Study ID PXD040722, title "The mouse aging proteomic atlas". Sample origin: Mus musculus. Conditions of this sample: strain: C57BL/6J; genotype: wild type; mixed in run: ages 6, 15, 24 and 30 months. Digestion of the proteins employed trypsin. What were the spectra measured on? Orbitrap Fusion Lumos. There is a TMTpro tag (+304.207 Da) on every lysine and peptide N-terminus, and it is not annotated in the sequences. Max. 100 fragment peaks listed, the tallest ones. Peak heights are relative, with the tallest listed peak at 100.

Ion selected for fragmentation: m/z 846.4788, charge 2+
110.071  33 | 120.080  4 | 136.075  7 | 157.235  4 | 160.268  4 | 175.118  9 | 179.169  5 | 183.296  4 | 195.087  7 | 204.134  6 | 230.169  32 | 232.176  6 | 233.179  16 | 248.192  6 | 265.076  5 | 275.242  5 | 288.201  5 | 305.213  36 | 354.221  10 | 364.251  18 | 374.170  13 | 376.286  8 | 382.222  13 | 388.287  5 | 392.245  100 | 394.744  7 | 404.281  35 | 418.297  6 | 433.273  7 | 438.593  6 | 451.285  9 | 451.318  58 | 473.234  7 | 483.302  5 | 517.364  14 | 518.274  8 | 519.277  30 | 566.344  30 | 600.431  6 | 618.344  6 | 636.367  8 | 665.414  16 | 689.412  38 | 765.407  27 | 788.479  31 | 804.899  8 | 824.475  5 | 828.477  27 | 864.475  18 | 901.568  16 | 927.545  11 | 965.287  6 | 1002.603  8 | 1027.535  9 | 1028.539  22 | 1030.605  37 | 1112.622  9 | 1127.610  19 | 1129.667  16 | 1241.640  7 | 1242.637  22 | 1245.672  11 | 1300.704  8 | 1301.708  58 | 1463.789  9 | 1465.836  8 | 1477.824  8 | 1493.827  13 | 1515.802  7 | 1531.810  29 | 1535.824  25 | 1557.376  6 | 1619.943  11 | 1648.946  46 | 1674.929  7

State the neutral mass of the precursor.
1690.943 Da, from (m/z − 1.00728) × 2.

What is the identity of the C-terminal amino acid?
That is lysine (K).

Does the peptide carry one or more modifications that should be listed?
The answer is no.

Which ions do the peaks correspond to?
120.080 -> imm F, 136.075 -> imm Y, 305.213 -> whole tag, 364.251 -> a1, 374.170 -> int. PFE, 392.245 -> b1, 451.318 -> y1, 473.234 -> int. PFEV, 566.344 -> y2, 636.367 -> b3, 665.414 -> y3, 765.407 -> b4, 828.477 -> y4, 864.475 -> b5, 927.545 -> y5, 1027.535 -> b6, 1241.640 -> b8, 1300.704 -> y8

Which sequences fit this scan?
SPFEVYVDK (0.99)

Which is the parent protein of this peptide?
Filamin-A (Flna, Q8BTM8), residues 368 to 376.